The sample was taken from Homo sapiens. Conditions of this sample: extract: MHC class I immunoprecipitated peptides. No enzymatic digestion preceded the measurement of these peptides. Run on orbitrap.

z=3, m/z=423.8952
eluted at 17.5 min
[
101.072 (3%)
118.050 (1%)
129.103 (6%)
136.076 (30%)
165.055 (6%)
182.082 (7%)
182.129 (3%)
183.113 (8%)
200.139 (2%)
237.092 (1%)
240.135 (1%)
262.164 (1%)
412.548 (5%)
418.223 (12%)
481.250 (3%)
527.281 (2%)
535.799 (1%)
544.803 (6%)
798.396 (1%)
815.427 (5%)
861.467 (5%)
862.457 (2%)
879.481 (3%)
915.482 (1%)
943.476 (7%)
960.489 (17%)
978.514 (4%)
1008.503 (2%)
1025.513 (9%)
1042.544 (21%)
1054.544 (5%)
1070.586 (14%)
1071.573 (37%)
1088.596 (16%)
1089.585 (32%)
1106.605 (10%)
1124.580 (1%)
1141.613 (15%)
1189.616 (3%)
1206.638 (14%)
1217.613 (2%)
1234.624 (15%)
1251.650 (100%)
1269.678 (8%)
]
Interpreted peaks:
  182.082 y1
  879.481 y6
  1042.544 y7
  1141.613 y8
  1088.596 b8
  544.803 b8^2+
  861.467 y6-H2O
  862.457 y6-NH3
  1025.513 y7-NH3
  1124.580 y8-NH3
  943.476 b7-NH3
  1070.586 b8-H2O
  1071.573 b8-NH3
  535.799 b8-H2O^2+
  101.072 a1
  200.139 a2
  418.223 parent-NH3^3+
  1269.678 parent
  136.076 immonium Y
Likeliest peptide: QVYRERQKY
Conf.: confident, 99%
Could also be: none
Molecular formula: C56H88N18O16
Mass error: +0.9 ppm
Matched intensity: 44%
Bond coverage: 4 of 8
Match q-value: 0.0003
Protein match: Homologous-pairing protein 2 homolog (PSMC3IP, Q9P2W1)
Residues: 161-169
Neutral mass: 1268.664 Da
Residues the ladder does not order: R4-K8